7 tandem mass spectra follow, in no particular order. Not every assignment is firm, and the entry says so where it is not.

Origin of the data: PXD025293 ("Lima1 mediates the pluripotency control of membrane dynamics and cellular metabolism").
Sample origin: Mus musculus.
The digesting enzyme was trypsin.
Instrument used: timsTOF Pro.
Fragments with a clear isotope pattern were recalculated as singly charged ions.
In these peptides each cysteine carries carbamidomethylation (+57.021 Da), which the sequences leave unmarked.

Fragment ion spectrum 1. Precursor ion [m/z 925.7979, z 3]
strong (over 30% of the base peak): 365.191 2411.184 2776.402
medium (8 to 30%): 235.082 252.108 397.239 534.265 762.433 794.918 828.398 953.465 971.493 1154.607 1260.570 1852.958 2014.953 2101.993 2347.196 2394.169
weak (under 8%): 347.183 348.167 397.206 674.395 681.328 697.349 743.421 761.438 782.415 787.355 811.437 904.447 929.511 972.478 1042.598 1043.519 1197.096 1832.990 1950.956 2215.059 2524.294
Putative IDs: {"NHIPVLSPALTDGSLGDM[+15.9949]IFFHSYK": 0.99}
Peak annotations: 235.082 is b2-17, 252.108 is b2, 347.183 is b3-18, 348.167 is b3-17, 365.191 is b3, 397.206 is y3, 397.239 is internal-PVLS, 534.265 is y4, 674.395 is b6, 681.328 is y5, 743.421 is b7-18, 828.398 is y6, 929.511 is b9, 1042.598 is b10, 1197.096 is y22-18(2+), 1260.570 is y10, 1950.956 is y18-64, 2014.953 is y18, 2101.993 is y19, 2215.059 is y20, 2347.196 is y22-64, 2394.169 is y22-17, 2411.184 is y22, 2524.294 is y23

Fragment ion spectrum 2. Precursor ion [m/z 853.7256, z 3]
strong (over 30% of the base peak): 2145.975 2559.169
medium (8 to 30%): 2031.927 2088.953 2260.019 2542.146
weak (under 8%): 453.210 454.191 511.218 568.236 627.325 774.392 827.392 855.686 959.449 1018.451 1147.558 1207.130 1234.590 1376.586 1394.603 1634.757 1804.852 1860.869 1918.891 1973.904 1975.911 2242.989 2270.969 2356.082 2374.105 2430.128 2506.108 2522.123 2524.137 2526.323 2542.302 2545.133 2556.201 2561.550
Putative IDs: {"EGLNGGGGGGGIHFDSPFEFGFTFR": 0.90}
Peak annotations: 453.210 is b5-18, 454.191 is b5-17, 511.218 is b6-17, 568.236 is b7-17, 627.325 is y5, 774.392 is y6, 959.449 is y17(2+), 1147.558 is y9, 1234.590 is y10, 1394.603 is b16-18, 1860.869 is y16, 2031.927 is y19, 2088.953 is y20, 2145.975 is y21, 2242.989 is y22-17, 2260.019 is y22, 2356.082 is y23-17, 2430.128 is y24, 2559.169 is precursor

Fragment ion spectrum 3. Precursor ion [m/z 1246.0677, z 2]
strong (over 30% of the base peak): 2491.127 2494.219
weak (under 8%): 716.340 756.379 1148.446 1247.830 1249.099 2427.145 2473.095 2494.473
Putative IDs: {"NLNTLCWAIGSISGAM[+15.9949]HEEDEK": 0.60, "another sequence or form": 0.40}
Peak annotations: 716.340 is b6, 1148.446 is y10, 2491.127 is precursor

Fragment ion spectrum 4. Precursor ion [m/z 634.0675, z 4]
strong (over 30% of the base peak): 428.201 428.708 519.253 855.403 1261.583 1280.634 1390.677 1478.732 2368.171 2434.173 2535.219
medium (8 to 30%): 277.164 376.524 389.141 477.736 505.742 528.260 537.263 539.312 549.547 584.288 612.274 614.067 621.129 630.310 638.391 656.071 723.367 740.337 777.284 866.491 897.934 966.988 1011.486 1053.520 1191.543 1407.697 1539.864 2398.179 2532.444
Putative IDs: {"VM[+15.9949]VTHGVDVTAQDSSGHSALHVAAK": 0.90}
Peak annotations: 428.201 is b8(2+), 477.736 is b9(2+), 519.253 is b10-18(2+), 528.260 is b10(2+), 584.288 is b5, 638.391 is y6, 855.403 is b8, 966.988 is y20-17(2+), 1390.677 is y14-17, 1407.697 is y14, 1478.732 is y15, 2434.173 is y24

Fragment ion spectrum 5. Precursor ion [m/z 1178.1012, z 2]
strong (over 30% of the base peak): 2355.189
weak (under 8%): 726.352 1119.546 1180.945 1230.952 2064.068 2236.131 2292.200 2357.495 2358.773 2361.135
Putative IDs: {"VIHDNFGIVEGLM[+15.9949]TTVHAITAT": 0.60, "another sequence or form": 0.40}
Peak annotations: 726.352 is b6, 1119.546 is y21-18(2+), 2064.068 is b19, 2236.131 is b21, 2355.189 is precursor

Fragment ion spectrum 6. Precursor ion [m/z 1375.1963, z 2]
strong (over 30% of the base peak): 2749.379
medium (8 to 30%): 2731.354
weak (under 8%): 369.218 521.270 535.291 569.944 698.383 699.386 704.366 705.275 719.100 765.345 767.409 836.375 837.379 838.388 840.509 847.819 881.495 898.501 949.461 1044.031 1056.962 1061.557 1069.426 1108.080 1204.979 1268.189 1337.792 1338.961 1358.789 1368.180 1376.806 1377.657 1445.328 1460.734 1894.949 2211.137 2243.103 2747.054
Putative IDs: {"GLEWLVSLYNNNLNGILADEM[+15.9949]GLGK": 0.90}
Peak annotations: 521.270 is y5, 698.383 is b6, 765.345 is y7, 767.409 is b7-18, 836.375 is y8, 898.501 is b8, 949.461 is y9, 1061.557 is b9, 1460.734 is y14, 2749.379 is precursor

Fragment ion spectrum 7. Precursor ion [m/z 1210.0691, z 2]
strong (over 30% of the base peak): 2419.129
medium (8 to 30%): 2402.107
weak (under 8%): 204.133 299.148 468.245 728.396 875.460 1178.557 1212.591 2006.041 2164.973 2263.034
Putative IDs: {"GVVSM[+15.9949]ANNGPNTNGSQFFITYGK": 0.60, "another sequence or form": 0.40}
Peak annotations: 204.133 is y2, 468.245 is y4, 728.396 is y6, 875.460 is y7, 2263.034 is y21, 2419.129 is precursor